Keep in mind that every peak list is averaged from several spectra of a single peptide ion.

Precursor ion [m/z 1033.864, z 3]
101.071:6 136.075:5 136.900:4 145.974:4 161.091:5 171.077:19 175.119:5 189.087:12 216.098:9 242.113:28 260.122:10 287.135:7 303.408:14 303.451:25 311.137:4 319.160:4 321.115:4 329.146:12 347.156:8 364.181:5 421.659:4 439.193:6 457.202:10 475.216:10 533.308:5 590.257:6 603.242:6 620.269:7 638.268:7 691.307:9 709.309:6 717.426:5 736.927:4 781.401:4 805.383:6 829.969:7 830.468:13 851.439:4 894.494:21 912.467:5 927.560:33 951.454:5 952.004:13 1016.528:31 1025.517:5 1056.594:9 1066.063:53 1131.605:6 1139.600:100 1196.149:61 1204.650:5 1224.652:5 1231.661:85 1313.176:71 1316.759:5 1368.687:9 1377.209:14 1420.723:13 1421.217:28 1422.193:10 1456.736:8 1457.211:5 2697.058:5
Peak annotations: y1 +R 175.12 | y5 533.31 | y7 +AL 717.43 | y9 +PL 927.56 | y10 +E 1056.59 | y12 +IF 1316.76 | y13^2 +R 736.93 | y14^2 +W 829.97 | y15^2 +E 894.49 | y16^2 +D 952.00 | y17^2 +E 1016.53 | y18^2 +V 1066.06 | y19^2 +F 1139.60 | y20^2 +L 1196.15 | y21^2 +A 1231.66 | y22^2 +Y 1313.18 | y23^2 +Q 1377.21 | y24^2 +S 1420.72 | b2 +TS 189.09 | b3 +A 260.12 | b4 +S 347.16 | b5 +Q 475.22 | b6 +Y 638.27 | b7 +A 709.31 | y23-NH3^2 1368.69 | b2-H2O 171.08 | b3-H2O 242.11 | b4-H2O 329.15 | b5-H2O 457.20 | b6-H2O 620.27 | b7-H2O 691.31 | b8-NH3 805.38 | b9-H2O 951.45 | a2 161.09 | a4 319.16 | internal SQ 216.10 | internal ASQ 287.14 | imm Q 101.07 | imm Y 136.08 | y14^2 13C 830.47 | y24^2 13C 1421.22
Ranking: {"TSASQYALFVEDEWRIFEPLALTTGVR": "99%"}
Modified residues: none
Theoretical neutral mass: 3098.5713 Da
Share of listed intensity explained: 84%
Bond coverage: 19 of 26
Organism: Escherichia coli

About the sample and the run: Species sampled: Escherichia coli. Fragmentation mode: HCD.